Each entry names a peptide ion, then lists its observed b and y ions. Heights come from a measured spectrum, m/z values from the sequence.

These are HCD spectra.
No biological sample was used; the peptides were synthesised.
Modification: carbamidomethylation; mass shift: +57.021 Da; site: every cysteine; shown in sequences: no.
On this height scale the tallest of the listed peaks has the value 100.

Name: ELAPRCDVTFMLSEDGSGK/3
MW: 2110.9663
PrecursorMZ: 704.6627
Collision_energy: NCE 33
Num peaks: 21
147.113 15 y1
204.134 16 y2
243.134 40 b2
291.166 12 y3
348.188 37 y4
463.215 30 y5
521.753 5 b9^2+
592.257 26 y6
595.287 4 b10^2+
679.289 100 y7
792.373 80 y8
825.387 9 b14^2+
842.383 30 b7
899.909 8 y16^2+
923.414 54 y9
935.427 12 y17^2+
1042.499 25 b9
1070.482 14 y10
1171.530 18 y11
1189.567 27 b10
1320.608 9 b11

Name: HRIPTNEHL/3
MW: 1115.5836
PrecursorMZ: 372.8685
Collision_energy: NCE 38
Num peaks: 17
132.102 13 y1
147.587 29 b2^2+
204.129 10 b3^2+
252.656 7 b4^2+
269.161 32 y2
294.167 100 b2
303.180 13 b5^2+
360.201 19 b6^2+
398.203 3 y3
407.251 31 b3
424.722 5 b7^2+
512.246 4 y4
605.352 8 b5
613.294 4 y5
710.347 2 y6
719.395 35 b6
848.437 9 b7

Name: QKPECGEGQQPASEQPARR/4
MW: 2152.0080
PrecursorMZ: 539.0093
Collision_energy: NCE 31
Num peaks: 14
175.119 2 y1
337.849 12 y9^3+
422.225 3 y7^2+
443.690 3 b8^2+
457.744 6 y8^2+
506.270 100 y9^2+
570.299 17 y10^2+
632.959 4 y17^3+
634.329 5 y11^2+
662.839 11 y12^2+
727.361 2 y13^2+
755.871 4 y14^2+
886.372 3 b8
1014.431 2 b9

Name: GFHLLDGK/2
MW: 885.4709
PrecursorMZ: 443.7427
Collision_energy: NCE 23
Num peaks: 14
147.113 7 y1
204.134 82 y2
205.097 5 b2
319.161 6 y3
341.698 100 y6^2+
342.156 30 b3
415.232 7 y7^2+
432.245 18 y4
455.240 17 b4
545.329 34 y5
568.324 8 b5
682.388 20 y6
683.351 63 b6
740.373 4 b7

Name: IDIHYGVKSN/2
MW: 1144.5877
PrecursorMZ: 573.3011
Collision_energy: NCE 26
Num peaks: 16
133.061 36 y1
220.093 40 y2
229.118 24 b2
348.188 26 y3
402.704 50 y7^2+
459.246 100 y8^2+
479.261 44 b4
504.278 39 y5
507.274 35 b9^2+
516.759 46 y9^2+
642.325 30 b5
667.341 66 y6
699.346 13 b6
798.414 37 b7
804.400 41 y7
926.509 27 b8

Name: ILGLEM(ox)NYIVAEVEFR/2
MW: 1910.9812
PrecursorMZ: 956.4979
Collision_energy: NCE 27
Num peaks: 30
175.119 9 y1
227.175 18 b2
284.197 42 b3
322.187 19 y2
397.281 8 b4
451.230 27 y3
526.324 9 b5
550.298 30 y4
673.359 5 b6
679.341 30 y5
693.840 5 y11^2+
750.378 84 y6
758.361 6 y12^2+
787.402 7 b7
814.903 4 y13^2+
843.414 17 y14^2+
849.446 100 y7
899.956 25 y15^2+
950.465 22 b8
962.531 91 y8
1063.549 14 b9
1125.594 38 y9
1162.618 9 b10
1233.655 4 b11
1239.637 43 y10
1362.697 2 b12
1386.672 39 y11
1515.715 40 y12
1628.799 3 y13
1685.820 19 y14

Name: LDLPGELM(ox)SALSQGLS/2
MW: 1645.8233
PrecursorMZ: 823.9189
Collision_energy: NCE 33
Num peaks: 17
106.050 9 y1
219.134 31 y2
229.118 100 b2
276.155 13 y3
342.202 54 b3
404.214 19 y4
439.255 8 b4
491.246 27 y5
604.330 14 y6
625.319 45 b6
738.403 18 b7
885.439 23 b8
972.471 12 b9
1043.508 66 b10
1156.592 28 b11
1243.624 10 b12
1428.704 22 b14

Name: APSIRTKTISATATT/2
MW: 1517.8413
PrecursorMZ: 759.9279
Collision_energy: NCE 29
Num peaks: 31
120.066 8 y1
169.097 17 b2
221.113 36 y2
256.129 20 b3
292.150 5 y3
369.213 2 b4
393.198 6 y4
428.256 4 b8^2+
464.235 3 y5
484.798 8 b9^2+
525.314 16 b5
528.314 18 b10^2+
551.267 6 y6
563.833 32 b11^2+
614.356 70 b12^2+
626.362 7 b6
632.367 9 y12^2+
649.875 100 b13^2+
675.883 3 y13^2+
700.399 79 b14^2+
724.409 10 y14^2+
754.457 18 b7
855.505 14 b8
968.589 34 b9
994.542 3 y10
1055.621 14 b10
1126.658 33 b11
1150.643 3 y11
1227.706 11 b12
1298.743 17 b13
1350.759 3 y13

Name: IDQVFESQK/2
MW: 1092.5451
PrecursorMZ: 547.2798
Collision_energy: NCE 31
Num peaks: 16
147.113 10 y1
229.118 31 b2
275.171 7 y2
319.661 7 y5^2+
357.177 44 b3
362.203 41 y3
369.195 1 y6^2+
433.224 3 y7^2+
456.245 5 b4
490.738 1 y8^2+
491.246 27 y4
638.314 100 y5
732.356 1 b6
737.383 57 y6
865.441 36 y7
980.468 77 y8

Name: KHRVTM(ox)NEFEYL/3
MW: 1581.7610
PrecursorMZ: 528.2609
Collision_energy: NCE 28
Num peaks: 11
132.102 27 y1
266.161 1 b2
295.165 20 y2
442.232 2 b7^2+
506.753 13 b8^2+
571.276 3 y4
580.287 21 b9^2+
644.809 100 b10^2+
726.340 45 b11^2+
1012.499 1 b8
1288.610 1 b10

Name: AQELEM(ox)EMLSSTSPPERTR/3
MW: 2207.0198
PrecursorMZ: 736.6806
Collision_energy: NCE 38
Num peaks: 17
175.119 50 y1
200.103 100 b2
276.167 11 y2
329.146 43 b3
378.212 15 y6^2+
421.728 10 y7^2+
432.268 16 y3
515.767 14 y9^2+
559.283 19 y10^2+
615.826 18 y11^2+
658.363 8 y5
755.416 22 y6
819.385 12 y14^2+
883.906 9 y15^2+
940.448 14 y16^2+
1030.528 6 y9
1117.560 12 y10

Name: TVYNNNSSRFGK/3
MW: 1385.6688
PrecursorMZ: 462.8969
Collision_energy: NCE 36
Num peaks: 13
147.113 62 y1
201.123 76 b2
204.134 12 y2
351.203 13 y3
398.209 6 y7^2+
455.230 29 y8^2+
512.252 34 y9^2+
593.784 9 y10^2+
594.336 53 y5
681.368 100 y6
795.411 68 y7
909.454 91 y8
1023.497 47 y9

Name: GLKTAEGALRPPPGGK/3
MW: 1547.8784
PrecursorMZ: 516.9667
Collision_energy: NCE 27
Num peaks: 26
131.081 3 y3^2+
147.113 16 y1
171.113 7 b2
204.134 3 y2
228.134 4 y5^2+
261.156 2 y3
276.661 1 y6^2+
299.208 5 b3
358.208 1 y4
400.255 6 b4
421.243 1 b9^2+
455.261 2 y5
475.283 11 y10^2+
499.293 10 b10^2+
539.804 7 y11^2+
552.314 14 y6
575.322 29 y12^2+
625.846 100 y13^2+
657.357 1 b7
673.383 3 b14^2+
689.894 35 y14^2+
701.894 5 b15^2+
708.415 1 y7
728.394 1 b8
949.558 2 y10
997.579 1 b10

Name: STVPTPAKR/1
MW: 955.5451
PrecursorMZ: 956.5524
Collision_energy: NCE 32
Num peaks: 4
175.119 100 y1
385.208 79 b4
572.352 11 y5
782.441 12 b8